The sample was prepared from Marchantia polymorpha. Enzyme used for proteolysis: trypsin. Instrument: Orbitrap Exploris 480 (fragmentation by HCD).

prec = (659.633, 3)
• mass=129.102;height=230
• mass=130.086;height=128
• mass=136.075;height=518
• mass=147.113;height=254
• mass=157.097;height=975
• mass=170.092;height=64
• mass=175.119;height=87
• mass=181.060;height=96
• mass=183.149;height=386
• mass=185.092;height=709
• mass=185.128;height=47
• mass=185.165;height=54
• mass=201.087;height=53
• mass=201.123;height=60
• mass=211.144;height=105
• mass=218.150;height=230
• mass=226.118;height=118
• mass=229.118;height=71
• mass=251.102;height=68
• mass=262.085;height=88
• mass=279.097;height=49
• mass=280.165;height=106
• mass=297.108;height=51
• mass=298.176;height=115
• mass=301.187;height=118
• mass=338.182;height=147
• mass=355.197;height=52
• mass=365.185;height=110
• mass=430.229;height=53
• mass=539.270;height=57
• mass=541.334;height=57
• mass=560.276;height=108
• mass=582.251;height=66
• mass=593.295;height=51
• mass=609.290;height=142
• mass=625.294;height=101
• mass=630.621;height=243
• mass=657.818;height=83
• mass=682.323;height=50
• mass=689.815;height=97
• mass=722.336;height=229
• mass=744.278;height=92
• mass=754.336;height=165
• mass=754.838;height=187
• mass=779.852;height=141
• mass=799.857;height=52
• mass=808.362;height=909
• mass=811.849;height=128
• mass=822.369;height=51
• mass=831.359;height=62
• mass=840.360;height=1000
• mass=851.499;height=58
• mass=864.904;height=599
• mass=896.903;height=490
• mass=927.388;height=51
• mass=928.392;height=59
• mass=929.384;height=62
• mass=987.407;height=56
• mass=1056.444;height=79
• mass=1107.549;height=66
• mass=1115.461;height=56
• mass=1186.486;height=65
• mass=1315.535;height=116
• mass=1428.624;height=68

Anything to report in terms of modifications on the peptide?
Yes, it is modified: oxidation on M16.

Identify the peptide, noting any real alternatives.
SPLGDEEGDRVEQAEM(+15.99)AK
Confidence: very strong, 99%

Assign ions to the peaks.
840.360 y15(2+) | 157.097 a2 | 808.362 y15-CH4SO(2+) | 185.092 b2 | 864.904 y16-CH4SO(2+) | 896.903 y16(2+) | 183.149 internal PL-CO | 147.113 y1 | 630.621 y17(3+) | 129.102 y1-H2O | 218.150 y2 | 722.336 y13-CH4SO(2+) | 754.838 y13(2+) iso1 | 754.336 y13(2+) | 779.852 y14-CH4SO(2+) | 130.086 y1-NH3 | 811.849 y14(2+) | 301.187 y3-CH4SO | 298.176 b3 | 365.185 y3 | 280.165 b3-H2O | 211.144 internal PL | 625.294 y11(2+) | 689.815 y12(2+) | 657.818 y12-CH4SO(2+) | 229.118 internal VE | 831.359 y15-H2O(2+) | 201.123 y2-NH3 | 539.270 y9(2+) | 201.087 internal AE | 430.229 y4-CH4SO | 355.197 b4 | 593.295 y11-CH4SO(2+) | 822.369 y7